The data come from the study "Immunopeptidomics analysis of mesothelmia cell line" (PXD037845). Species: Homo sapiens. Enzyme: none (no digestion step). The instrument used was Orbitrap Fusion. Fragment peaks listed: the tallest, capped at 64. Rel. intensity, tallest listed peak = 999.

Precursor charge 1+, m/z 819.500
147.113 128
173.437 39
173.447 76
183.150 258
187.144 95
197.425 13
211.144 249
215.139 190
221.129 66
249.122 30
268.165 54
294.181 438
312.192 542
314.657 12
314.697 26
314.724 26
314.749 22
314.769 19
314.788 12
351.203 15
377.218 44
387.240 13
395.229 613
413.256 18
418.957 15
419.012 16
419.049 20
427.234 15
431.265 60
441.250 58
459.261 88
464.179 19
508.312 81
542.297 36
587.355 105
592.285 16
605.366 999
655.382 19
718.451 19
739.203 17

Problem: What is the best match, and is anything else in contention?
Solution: TLPITFK, high

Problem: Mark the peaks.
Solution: y1 = 147.113; y2 = 294.181; y3 = 395.229; y4 = 508.312; y5 = 605.366; y6 = 718.451; b2 = 215.139; b3 = 312.192; y3-18 = 377.218; y5-18 = 587.355; b6-18 = 655.382; a2 = 187.144; int LP-28 = 183.150; int LP = 211.144; int TF-28 = 221.129; int TF = 249.122; int PITF = 459.261

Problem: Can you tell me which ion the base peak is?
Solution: The ion observed at m/z 605.366 is y5. It represents the last 5 residues (PITFK), charge 1+.